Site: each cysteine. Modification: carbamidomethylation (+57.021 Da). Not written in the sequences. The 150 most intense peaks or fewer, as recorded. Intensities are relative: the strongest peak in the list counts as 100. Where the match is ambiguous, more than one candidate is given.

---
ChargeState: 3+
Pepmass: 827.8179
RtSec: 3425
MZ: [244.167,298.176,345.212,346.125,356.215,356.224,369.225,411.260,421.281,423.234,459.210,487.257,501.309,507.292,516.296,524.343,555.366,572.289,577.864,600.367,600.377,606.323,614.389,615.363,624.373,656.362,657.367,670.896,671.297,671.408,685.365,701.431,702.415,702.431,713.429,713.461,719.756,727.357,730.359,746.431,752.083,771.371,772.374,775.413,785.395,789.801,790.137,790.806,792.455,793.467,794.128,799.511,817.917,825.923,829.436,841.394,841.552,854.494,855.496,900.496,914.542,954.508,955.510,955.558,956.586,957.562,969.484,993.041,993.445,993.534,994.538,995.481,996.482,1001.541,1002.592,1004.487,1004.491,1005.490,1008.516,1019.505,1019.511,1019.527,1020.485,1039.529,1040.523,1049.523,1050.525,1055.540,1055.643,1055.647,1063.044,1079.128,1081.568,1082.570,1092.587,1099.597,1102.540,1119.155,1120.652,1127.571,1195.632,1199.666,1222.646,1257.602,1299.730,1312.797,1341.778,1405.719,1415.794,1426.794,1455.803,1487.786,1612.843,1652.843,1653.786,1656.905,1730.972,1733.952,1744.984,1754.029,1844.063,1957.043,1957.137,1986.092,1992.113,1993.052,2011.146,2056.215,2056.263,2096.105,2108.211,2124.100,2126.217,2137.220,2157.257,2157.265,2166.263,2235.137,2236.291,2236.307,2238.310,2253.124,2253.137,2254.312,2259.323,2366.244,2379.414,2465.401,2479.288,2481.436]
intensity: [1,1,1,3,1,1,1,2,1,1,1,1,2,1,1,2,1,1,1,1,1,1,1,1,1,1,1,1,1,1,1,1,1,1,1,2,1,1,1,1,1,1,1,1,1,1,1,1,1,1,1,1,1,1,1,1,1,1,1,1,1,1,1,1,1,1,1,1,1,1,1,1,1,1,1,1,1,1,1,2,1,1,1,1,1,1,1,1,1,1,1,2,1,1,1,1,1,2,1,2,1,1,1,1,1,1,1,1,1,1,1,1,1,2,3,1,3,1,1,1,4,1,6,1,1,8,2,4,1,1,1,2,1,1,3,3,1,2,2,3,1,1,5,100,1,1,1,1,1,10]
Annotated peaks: 2254.312 y21, 2481.436 precursor, 1957.137 y18, 2056.215 y19, 1844.063 y17, 1730.972 y16, 2157.257 y20, 2236.291 y21-H2O, 411.260 internal-IPTV, 501.309 y5, 713.461 y7, 1119.155 y21-NH3(2+), 1079.128 y20(2+), 524.343 internal-PTVLI, 790.137 y22(3+) M+1, 1455.803 y14, 956.586 y9, 841.552 y8, 2238.310 b21, 1055.647 y10, 2137.220 b20, 577.864 y11(2+), 792.455 y15(2+), 1426.794 b13, 421.281 y8(2+), 345.212 y3, 600.377 y6, 244.167 y2, 298.176 internal-PTV, 719.756 y20(3+), 670.896 y13(2+), 507.292 b5-H2O, 789.801 y22(3+)
Proposed peptide: NIPTVLIFKN(deam)GEVVDKLVGVTPK
Probability: 0.75
Alternative assignments: none
Neutral mass: 2480.432 Da

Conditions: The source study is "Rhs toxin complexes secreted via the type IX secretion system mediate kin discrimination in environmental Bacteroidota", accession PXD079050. Sample organism: Chryseobacterium nematophagum. Sample details: material: culture supernatant (secreted proteins); time: overnight culture; extract: TCA precipitation. Proteins were proteolysed with trypsin. The instrument was timsTOF HT.